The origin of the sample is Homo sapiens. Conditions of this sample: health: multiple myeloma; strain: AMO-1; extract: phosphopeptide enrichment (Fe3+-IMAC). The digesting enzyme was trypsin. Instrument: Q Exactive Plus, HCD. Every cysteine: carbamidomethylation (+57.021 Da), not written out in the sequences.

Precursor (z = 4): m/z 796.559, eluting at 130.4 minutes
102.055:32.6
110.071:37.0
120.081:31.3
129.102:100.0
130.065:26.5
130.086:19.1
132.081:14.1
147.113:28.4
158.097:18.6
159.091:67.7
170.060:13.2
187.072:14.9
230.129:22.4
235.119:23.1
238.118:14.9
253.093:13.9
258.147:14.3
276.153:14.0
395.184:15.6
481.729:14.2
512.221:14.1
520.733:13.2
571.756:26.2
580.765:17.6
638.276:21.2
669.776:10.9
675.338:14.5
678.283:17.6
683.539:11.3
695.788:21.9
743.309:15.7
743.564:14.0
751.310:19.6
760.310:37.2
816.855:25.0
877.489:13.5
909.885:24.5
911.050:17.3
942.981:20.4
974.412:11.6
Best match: WAHDKFS[Phospho]GEEGEIEDDES[Phospho]GTENREEK
Reliability: 80%
Could also be: WAHDKFS[Phospho]GEEGEIEDDESGT[Phospho]ENREEK (10%)
Protein: Thyroid hormone receptor-associated protein 3 (THRAP3, Q9Y2W1)
Residues: 922-947
Species: Homo sapiens
Measured neutral mass: 3182.207 Da
Fragment annotation, assuming the first:
102.055:32.6 = Imm-E
110.071:37.0 = Imm-H
120.081:31.3 = Imm-F
129.102:100.0 = y1-H2O
130.065:26.5 = ?
130.086:19.1 = y1-NH3
132.081:14.1 = ?
147.113:28.4 = y1
158.097:18.6 = ?
159.091:67.7 = Imm-W
170.060:13.2 = ?
187.072:14.9 = internal-GE
230.129:22.4 = a2
235.119:23.1 = ?
238.118:14.9 = ?
253.093:13.9 = internal-HD
258.147:14.3 = y2-H2O
276.153:14.0 = y2
395.184:15.6 = b3
481.729:14.2 = y8²⁺
512.221:14.1 = ?
520.733:13.2 = b9-H3PO4²⁺
571.756:26.2 = ?
580.765:17.6 = y10-H3PO4²⁺
638.276:21.2 = y11-H3PO4²⁺
669.776:10.9 = ?
675.338:14.5 = y5
678.283:17.6 = b12-H3PO4²⁺
683.539:11.3 = ?
695.788:21.9 = y12-H3PO4²⁺
743.309:15.7 = ?
743.564:14.0 = ?
751.310:19.6 = ?
760.310:37.2 = y13-H3PO4²⁺
816.855:25.0 = y14-H3PO4²⁺
877.489:13.5 = ?
909.885:24.5 = y16-H3PO4²⁺
911.050:17.3 = ?
942.981:20.4 = ?
974.412:11.6 = y17-H3PO4²⁺